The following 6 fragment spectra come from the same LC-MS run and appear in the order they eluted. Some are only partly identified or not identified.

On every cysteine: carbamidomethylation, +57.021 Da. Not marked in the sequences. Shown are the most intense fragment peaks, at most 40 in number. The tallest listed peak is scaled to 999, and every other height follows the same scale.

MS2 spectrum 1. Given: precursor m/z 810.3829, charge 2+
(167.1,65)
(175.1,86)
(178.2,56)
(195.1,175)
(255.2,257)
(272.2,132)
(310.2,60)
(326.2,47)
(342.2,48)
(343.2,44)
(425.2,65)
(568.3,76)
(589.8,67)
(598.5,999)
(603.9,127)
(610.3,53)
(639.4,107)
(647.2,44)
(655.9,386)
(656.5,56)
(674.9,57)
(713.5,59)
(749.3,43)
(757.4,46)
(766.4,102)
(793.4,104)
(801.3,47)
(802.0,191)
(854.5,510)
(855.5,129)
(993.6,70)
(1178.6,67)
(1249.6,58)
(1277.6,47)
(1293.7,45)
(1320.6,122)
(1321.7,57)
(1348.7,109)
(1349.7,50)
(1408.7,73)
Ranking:
1) GHDDGQRPSGGAAAAPR: 0.99
Annotated peaks:
(167.1,65) [a2]
(175.1,86) [y1]
(178.2,56) [?]
(195.1,175) [b2]
(255.2,257) [y2-NH3]
(272.2,132) [y2]
(310.2,60) [b3]
(326.2,47) [y3-NH3]
(342.2,48) [?]
(343.2,44) [y3]
(425.2,65) [b4]
(568.3,76) [b12(2+)]
(589.8,67) [?]
(598.5,999) [y13(2+)]
(603.9,127) [b13(2+)]
(610.3,53) [b6]
(639.4,107) [b14(2+)]
(647.2,44) [?]
(655.9,386) [y14(2+)]
(656.5,56) [?]
(674.9,57) [b15(2+)]
(713.5,59) [y15(2+)]
(749.3,43) [b7-NH3]
(757.4,46) [y9]
(766.4,102) [b7]
(793.4,104) [?]
(801.3,47) [prec-H2O(2+)]
(802.0,191) [?]
(854.5,510) [y10]
(855.5,129) [y10+i]
(993.6,70) [y11-NH3]
(1178.6,67) [?]
(1249.6,58) [a14]
(1277.6,47) [b14]
(1293.7,45) [y14-NH3]
(1320.6,122) [a15]
(1321.7,57) [?]
(1348.7,109) [b15]
(1349.7,50) [b15+i]
(1408.7,73) [y15-NH3]

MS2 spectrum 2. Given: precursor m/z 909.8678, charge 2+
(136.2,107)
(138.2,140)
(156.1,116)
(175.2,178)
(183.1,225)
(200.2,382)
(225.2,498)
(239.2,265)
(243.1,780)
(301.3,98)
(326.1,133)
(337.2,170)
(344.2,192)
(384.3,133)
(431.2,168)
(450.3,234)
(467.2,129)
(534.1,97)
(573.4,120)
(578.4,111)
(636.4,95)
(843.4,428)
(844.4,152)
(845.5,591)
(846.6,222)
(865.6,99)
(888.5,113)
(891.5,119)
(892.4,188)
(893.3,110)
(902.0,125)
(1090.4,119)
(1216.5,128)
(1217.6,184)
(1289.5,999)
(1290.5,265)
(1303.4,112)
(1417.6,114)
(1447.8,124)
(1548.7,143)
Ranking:
1) AQTTNSNSSSSSDVSTHS with a sodium ion in place of a proton (+21.982 Da); the site is not settled: 0.90
Annotated peaks:
(136.2,107) [?]
(138.2,140) [?]
(156.1,116) [?]
(175.2,178) [?]
(183.1,225) [b2-NH3]
(200.2,382) [b2]
(225.2,498) [y2-H2O]
(239.2,265) [?]
(243.1,780) [y2]
(301.3,98) [b3]
(326.1,133) [y3-H2O]
(337.2,170) [?]
(344.2,192) [y3]
(384.3,133) [b4-H2O]
(431.2,168) [y4]
(450.3,234) [?]
(467.2,129) [?]
(534.1,97) [?]
(573.4,120) [?]
(578.4,111) [?]
(636.4,95) [?]
(843.4,428) [?]
(844.4,152) [?]
(845.5,591) [?]
(846.6,222) [?]
(865.6,99) [y17-H2O(2+)]
(888.5,113) [?]
(891.5,119) [b9]
(892.4,188) [?]
(893.3,110) [?]
(902.0,125) [?]
(1090.4,119) [?]
(1216.5,128) [y12]
(1217.6,184) [?]
(1289.5,999) [b13]
(1290.5,265) [b13+i]
(1303.4,112) [y13]
(1417.6,114) [y14]
(1447.8,124) [?]
(1548.7,143) [a16]

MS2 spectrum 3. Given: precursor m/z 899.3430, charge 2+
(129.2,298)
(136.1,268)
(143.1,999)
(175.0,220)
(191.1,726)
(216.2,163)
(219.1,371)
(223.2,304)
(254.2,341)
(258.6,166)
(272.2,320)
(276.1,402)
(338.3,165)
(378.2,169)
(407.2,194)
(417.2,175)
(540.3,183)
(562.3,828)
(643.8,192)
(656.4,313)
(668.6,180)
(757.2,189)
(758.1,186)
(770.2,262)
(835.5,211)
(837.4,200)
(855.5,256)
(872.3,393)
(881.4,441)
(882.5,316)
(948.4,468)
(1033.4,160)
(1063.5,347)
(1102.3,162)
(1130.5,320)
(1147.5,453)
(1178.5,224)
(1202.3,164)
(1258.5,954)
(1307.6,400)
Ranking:
1) SMGSQEDDSGNKPSSYS + a sodium ion in place of a proton (+21.982 Da) (site open): 0.90
Annotated peaks:
(129.2,298) [?]
(136.1,268) [imm Y]
(143.1,999) [?]
(175.0,220) [?]
(191.1,726) [a2]
(216.2,163) [?]
(219.1,371) [b2]
(223.2,304) [?]
(254.2,341) [?]
(258.6,166) [?]
(272.2,320) [?]
(276.1,402) [b3]
(338.3,165) [?]
(378.2,169) [?]
(407.2,194) [?]
(417.2,175) [?]
(540.3,183) [y5]
(562.3,828) [?]
(643.8,192) [?]
(656.4,313) [?]
(668.6,180) [?]
(757.2,189) [?]
(758.1,186) [?]
(770.2,262) [?]
(835.5,211) [?]
(837.4,200) [?]
(855.5,256) [?]
(872.3,393) [b8]
(881.4,441) [?]
(882.5,316) [?]
(948.4,468) [?]
(1033.4,160) [?]
(1063.5,347) [y10]
(1102.3,162) [?]
(1130.5,320) [b11]
(1147.5,453) [?]
(1178.5,224) [y11]
(1202.3,164) [?]
(1258.5,954) [b12]
(1307.6,400) [y12]

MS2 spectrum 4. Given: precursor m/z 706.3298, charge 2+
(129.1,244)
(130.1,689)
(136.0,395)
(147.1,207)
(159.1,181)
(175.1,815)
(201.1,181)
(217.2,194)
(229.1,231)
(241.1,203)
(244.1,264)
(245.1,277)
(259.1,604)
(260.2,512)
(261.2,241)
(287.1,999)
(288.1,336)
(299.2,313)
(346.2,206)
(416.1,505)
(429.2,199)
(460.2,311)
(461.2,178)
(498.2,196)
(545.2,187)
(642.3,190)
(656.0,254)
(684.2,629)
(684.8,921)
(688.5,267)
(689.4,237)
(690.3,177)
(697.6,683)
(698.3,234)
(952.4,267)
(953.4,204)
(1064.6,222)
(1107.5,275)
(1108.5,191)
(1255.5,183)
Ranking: no confident match

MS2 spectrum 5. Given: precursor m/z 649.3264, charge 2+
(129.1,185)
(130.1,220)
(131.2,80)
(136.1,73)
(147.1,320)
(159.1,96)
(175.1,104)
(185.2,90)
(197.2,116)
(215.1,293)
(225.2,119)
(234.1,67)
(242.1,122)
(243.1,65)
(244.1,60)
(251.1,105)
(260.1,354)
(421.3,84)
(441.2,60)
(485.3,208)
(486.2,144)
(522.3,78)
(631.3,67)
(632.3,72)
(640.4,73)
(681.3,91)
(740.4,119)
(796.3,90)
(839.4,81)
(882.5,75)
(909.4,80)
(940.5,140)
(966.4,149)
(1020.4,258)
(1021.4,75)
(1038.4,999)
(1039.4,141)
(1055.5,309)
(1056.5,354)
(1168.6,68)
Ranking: no confident match

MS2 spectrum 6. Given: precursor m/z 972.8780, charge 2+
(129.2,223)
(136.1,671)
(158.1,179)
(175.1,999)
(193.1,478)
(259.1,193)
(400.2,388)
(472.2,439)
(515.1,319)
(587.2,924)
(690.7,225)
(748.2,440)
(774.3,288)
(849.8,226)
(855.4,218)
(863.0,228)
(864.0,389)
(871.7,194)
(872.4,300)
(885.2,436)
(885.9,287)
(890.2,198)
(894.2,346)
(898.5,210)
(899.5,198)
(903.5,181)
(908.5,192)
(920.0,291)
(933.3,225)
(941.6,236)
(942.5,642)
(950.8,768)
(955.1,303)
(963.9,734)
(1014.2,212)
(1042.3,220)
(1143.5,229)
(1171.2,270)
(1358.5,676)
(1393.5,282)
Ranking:
1) GYNDDYYEESYFTTR with a sodium ion in place of a proton (+21.982 Da) (unlocalised): 0.40
2) another sequence or form: 0.60
Annotated peaks:
(129.2,223) [?]
(136.1,671) [imm Y]
(158.1,179) [y1-NH3]
(175.1,999) [y1]
(193.1,478) [a2]
(259.1,193) [y2-NH3]
(400.2,388) [?]
(472.2,439) [b4]
(515.1,319) [?]
(587.2,924) [b5]
(690.7,225) [?]
(748.2,440) [?]
(774.3,288) [y6]
(849.8,226) [?]
(855.4,218) [?]
(863.0,228) [y13(2+)]
(864.0,389) [?]
(871.7,194) [?]
(872.4,300) [?]
(885.2,436) [?]
(885.9,287) [?]
(890.2,198) [?]
(894.2,346) [?]
(898.5,210) [?]
(899.5,198) [?]
(903.5,181) [y7]
(908.5,192) [?]
(920.0,291) [?]
(933.3,225) [?]
(941.6,236) [?]
(942.5,642) [?]
(950.8,768) [?]
(955.1,303) [?]
(963.9,734) [prec-H2O(2+)]
(1014.2,212) [?]
(1042.3,220) [b8]
(1143.5,229) [a9]
(1171.2,270) [b9]
(1358.5,676) [y10]
(1393.5,282) [a11]

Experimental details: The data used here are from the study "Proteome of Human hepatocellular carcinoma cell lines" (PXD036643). Taxonomy: Homo sapiens. Proteomic profiling of nine commonly used hepatocellular carcinoma cell lines, with each cell line's digest fractionated by high-pH reversed-phase chromatography into six fractions and analysed by data-dependent LC-MS/MS. The aim is a proteome overview of the cell lines and a spectral library for DIA quantification. The runs here are the six fractions of one replicate of the HCCLM3 cell line. Cells lysed in T-PER with sonication, FASP trypsin digestion, high-pH reversed-phase tip fractionation into six fractions; nanoLC C18 80-min gradient on Orbitrap Fusion Lumos, DDA with HCD and ion-trap MS2. Experimental condition: run type: fraction series; strain: HCCLM3; material: cultured cells; health: hepatocellular carcinoma; medium: DMEM with 10% fetal bovine serum; extract: whole-cell lysate tryptic peptides, high-pH reversed-phase fractionated; fraction: 1. The proteins underwent trypsin digestion. How were the ions fragmented? By HCD. Fragments were measured at unit resolution, so match them within 0.5 m/z.